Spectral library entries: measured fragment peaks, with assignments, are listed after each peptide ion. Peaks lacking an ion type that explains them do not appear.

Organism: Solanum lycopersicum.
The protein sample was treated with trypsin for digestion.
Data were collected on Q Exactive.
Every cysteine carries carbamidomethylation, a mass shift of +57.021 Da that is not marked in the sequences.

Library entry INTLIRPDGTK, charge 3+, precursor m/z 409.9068
129.1024 95 y1-H2O
130.0863 77 y1-NH3
147.1128 100 y1
200.1397 9 a2
211.1078 18 b2-NH3
228.1337 22 b2
230.1503 4 y2-H2O
248.1606 12 y2
305.1820 53 y3
311.1715 13 b3-H2O
329.1817 5 b3
337.1857 8 y6 2+
393.7272 20 y7 2+
450.2684 20 y8 2+
482.2702 12 b9-NH3 2+
484.3263 4 TLIR internal
499.2541 13 y5-H2O
500.7935 34 y9 2+
517.2605 19 y5
548.8082 18 y10-H2O 2+
549.3035 37 y10-NH3 2+
557.8143 17 y10 2+
655.3480 4 y6-H2O
656.3341 9 y6-NH3
673.3650 24 y6
768.4343 9 y7-H2O
769.4245 11 y7-NH3
786.4460 62 y7
899.5280 37 y8
1000.5771 4 y9
ID confidence: 99%

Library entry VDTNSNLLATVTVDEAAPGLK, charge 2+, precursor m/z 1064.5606
228.1361 5 NL internal
260.1952 6 y2
414.2712 100 y4
485.3077 24 y5
614.2452 8 b6-NH3
685.3836 6 y7
727.3282 6 b7-NH3
744.3586 7 b7
800.4201 8 y8
840.4103 7 b8-NH3
899.4800 8 y9
1000.5328 34 y10
1099.6067 20 y11
1200.6526 39 y12
1253.6798 7 y13-H2O
1271.6782 61 y13
1384.7661 50 y14
1497.8492 7 y15
1611.8710 9 y16
ID confidence: 99%

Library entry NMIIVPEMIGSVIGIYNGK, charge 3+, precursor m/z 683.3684
129.1025 32 y1-H2O
130.0864 5 y1-NH3
136.0757 28 Y immonium
143.1179 3 IG-CO internal
147.1128 16 y1
171.1129 8 IG internal
197.1287 7 VP internal
199.1072 15 PE-CO internal
199.1808 17 II-CO internal
204.1345 18 y2
218.0962 55 a2
226.1186 8 GSV-H2O internal
227.1026 42 PE internal
227.1758 21 II internal
240.1332 13 IGS-H2O internal
244.1300 9 GSV internal
246.0909 67 b2
258.1449 4 IGS internal
278.1137 4 YN internal
284.1991 4 IGI internal
301.1511 17 y3-NH3
318.1773 37 y3
331.1787 9 a3
342.1473 4 b3-NH3
357.2148 7 IGSV internal
358.1435 38 PEM internal
359.1762 85 b3
455.2366 4 b4-NH3
464.2145 20 y4-NH3
471.2285 18 PEMI internal
472.2585 45 b4
481.2411 60 y4
528.2527 4 PEMIG internal
554.3031 5 b5-NH3
571.3278 34 b5
594.3225 13 y5
615.2803 4 PEMIGS internal
634.3234 9 y6-NH3
651.3470 100 y6
747.4106 10 y7-NH3
764.4297 78 y7
797.4235 10 b7
863.5020 9 y8
928.4681 15 b8
950.5287 16 y9
989.5515 3 y10-H2O
1007.5508 46 y10
1120.6427 11 y11
ID confidence: 99%